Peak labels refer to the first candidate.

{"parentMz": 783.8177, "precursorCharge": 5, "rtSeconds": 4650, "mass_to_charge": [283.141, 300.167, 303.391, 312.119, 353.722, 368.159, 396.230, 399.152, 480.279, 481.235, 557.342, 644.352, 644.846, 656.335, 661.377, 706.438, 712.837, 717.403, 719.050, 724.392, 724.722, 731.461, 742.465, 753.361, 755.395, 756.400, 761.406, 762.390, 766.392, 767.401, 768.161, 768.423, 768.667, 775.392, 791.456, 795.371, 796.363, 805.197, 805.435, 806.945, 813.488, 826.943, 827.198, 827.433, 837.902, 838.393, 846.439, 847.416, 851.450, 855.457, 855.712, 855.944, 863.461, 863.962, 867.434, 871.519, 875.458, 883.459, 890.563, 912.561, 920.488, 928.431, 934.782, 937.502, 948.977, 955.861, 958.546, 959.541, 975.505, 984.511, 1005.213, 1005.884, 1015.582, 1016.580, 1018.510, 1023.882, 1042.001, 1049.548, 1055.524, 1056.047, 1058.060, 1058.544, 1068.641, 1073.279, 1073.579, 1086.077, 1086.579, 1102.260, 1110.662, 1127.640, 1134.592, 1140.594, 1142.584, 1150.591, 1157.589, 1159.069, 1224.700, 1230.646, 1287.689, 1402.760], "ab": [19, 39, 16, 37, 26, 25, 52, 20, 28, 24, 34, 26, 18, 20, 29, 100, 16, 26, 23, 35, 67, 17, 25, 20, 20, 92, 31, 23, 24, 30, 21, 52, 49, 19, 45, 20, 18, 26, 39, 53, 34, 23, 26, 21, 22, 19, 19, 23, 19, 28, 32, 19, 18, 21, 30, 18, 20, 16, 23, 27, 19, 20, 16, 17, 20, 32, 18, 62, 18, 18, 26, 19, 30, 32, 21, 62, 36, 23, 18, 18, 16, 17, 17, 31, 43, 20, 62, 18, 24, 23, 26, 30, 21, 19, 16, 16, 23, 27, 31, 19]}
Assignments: no ion series assigned
Top hit: no reliable match
Observed mass: 3914.052 Da

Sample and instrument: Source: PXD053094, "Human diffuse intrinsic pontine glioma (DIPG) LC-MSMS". The material is from Homo sapiens. Conditions of this sample: material: anti-Flag immunoprecipitate from whole-cell lysate; extract: Flag affinity pull-down, SDS-PAGE gel bands. The digestion used trypsin. Recorded with HCD fragmentation (instrument: Q Exactive HF).